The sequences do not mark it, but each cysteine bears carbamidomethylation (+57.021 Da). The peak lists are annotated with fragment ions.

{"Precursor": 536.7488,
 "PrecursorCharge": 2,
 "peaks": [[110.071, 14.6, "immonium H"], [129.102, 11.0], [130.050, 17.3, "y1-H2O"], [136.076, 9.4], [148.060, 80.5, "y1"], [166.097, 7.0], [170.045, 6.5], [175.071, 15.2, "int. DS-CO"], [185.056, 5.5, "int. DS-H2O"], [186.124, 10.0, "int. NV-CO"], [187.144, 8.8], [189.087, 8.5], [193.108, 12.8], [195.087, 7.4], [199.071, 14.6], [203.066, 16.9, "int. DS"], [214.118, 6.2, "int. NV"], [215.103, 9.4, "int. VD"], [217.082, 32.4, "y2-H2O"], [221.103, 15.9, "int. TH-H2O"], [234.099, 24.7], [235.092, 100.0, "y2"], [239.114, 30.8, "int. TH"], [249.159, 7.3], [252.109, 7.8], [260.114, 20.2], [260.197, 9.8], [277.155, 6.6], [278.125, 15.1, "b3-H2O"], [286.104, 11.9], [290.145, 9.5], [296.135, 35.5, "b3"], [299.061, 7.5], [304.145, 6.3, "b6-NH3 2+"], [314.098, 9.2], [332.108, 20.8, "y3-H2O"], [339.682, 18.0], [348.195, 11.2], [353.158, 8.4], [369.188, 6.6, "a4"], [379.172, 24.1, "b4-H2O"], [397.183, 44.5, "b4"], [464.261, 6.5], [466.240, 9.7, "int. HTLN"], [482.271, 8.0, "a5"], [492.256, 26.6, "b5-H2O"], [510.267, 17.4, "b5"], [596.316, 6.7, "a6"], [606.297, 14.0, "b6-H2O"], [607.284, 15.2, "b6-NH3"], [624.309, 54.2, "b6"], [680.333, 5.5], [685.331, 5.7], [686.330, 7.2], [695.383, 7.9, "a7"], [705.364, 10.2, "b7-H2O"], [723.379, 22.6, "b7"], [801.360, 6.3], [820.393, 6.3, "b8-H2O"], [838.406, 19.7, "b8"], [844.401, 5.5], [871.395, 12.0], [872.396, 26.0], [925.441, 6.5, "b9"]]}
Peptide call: GTHTLNVDSE (99%)
Calculated mass: 1071.4833 Da | Mass error: -0.2 ppm | Share of listed intensity explained: 70% | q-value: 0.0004 | Protein: Large ribosomal subunit protein eL31 (MGAL_10B053997, A0A8B6G8H6) | Position in protein: 137-146 | Measured neutral mass: 1071.483 Da | Order not fixed by the main ion series: G1-H3

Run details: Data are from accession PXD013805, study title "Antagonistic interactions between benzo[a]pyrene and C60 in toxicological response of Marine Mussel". Species: Mytilus galloprovincialis. Experimental condition: material: digestive gland. Protease: trypsin. What were the spectra measured on? LTQ Orbitrap Velos.